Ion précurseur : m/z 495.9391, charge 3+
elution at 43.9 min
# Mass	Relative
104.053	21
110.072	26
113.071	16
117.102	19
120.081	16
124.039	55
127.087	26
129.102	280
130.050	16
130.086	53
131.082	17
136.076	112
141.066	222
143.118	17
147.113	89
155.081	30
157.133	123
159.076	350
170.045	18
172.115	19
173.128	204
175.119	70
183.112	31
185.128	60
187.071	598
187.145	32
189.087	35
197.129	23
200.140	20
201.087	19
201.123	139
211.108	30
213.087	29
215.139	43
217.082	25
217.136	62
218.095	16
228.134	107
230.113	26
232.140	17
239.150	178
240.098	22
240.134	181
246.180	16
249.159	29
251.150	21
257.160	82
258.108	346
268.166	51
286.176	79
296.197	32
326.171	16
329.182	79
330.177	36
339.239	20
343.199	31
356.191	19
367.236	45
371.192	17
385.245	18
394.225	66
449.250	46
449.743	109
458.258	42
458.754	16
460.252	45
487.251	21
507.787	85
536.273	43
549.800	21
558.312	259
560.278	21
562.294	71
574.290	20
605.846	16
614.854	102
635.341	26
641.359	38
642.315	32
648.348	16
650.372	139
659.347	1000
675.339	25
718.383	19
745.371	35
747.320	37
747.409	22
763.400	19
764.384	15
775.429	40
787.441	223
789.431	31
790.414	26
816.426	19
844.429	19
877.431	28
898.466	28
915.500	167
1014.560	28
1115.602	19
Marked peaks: 175.119 -> y1, 562.294 -> y5, 659.347 -> y6, 330.177 -> y6++, 787.441 -> y7, 394.225 -> y7++, 915.500 -> y8, 458.258 -> y8++, 1014.560 -> y9, 507.787 -> y9++, 558.312 -> y10++, 614.854 -> y11++, 650.372 -> y12++, 187.071 -> b2, 258.108 -> b3, 371.192 -> b4, 642.315 -> y6-NH3, 898.466 -> y8-NH3, 449.250 -> y8-H2O++, 449.743 -> y8-NH3++, 549.800 -> y10-NH3++, 605.846 -> y11-H2O++, 240.098 -> b3-H2O, 159.076 -> a2, 230.113 -> a3, 343.199 -> a4, 127.087 -> int PG-CO, 155.081 -> int PG, 157.133 -> int AL-CO, 173.128 -> int TV-CO, 183.112 -> int TV-H2O, 185.128 -> int AL, 187.145 -> int LT-CO, 197.129 -> int LT-H2O, 200.140 -> int VQ-CO, 201.087 -> int EA, 201.123 -> int TV, 215.139 -> int LT, 228.134 -> int VQ, 257.160 -> int QK, 268.166 -> int ALT-H2O, 286.176 -> int ALT, 329.182 -> int TVQ, 385.245 -> int ALTV
Assignment: GEALTVQKPGTQTR
Confidence in the match: very high, 99%
Modifications: none
Precursor error: +0.5 ppm
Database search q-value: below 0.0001
Measured neutral mass: 1484.795 Da
Residues the ladder does not order: G1-E2, G10-T13

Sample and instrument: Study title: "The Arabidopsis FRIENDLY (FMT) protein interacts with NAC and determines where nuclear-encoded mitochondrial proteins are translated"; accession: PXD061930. Origin (species): Arabidopsis thaliana. Recorded for this sample: material: seedlings; time: 8 days growth, 6 h biotin labelling; medium: liquid medium; extract: streptavidin-purified biotinylated proteins, on-bead trypsin digest. Enzyme: trypsin. Note that the instrument was Q Exactive Plus.